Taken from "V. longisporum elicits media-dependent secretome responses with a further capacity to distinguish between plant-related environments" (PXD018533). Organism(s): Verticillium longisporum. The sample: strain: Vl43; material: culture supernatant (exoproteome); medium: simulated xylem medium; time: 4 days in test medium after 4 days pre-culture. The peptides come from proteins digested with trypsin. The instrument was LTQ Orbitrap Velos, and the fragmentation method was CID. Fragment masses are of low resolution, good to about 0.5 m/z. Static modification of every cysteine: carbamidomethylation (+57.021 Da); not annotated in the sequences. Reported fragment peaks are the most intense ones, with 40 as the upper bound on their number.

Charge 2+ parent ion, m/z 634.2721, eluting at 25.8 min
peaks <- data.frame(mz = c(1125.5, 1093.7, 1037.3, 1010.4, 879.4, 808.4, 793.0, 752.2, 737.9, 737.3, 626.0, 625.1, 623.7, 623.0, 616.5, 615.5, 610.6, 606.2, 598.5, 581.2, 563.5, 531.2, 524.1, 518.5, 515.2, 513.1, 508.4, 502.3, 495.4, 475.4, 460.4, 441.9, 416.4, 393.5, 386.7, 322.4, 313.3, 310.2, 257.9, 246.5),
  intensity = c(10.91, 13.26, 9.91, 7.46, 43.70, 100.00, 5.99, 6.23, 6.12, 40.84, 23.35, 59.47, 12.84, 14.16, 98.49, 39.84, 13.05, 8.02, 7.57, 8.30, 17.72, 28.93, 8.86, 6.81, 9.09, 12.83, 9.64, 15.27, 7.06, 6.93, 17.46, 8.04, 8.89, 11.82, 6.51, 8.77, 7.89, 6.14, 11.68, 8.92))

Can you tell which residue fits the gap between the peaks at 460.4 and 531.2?
Peak-to-peak difference 70.8; matches alanine (A), residue mass 71.0.

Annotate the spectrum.
322.4 = y2 +FR; 393.5 = y3 +A; 508.4 = y4 +D; 737.3 = y6 +ND; 808.4 = y7 +A; 879.4 = y8 +A; 1010.4 = y9 +M; 1125.5 = y10 +D; 563.5 = y10++; 460.4 = b5; 531.2 = b6 +A; 1093.7 = b11; 513.1 = b6-H2O; 625.1 = prec-H2O++

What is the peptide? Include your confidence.
- AADMAANDDAFR, probability 0.99

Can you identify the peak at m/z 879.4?
That's y8 at m/z 879.4, in other words the last 8 residues (AANDDAFR), charge 1+.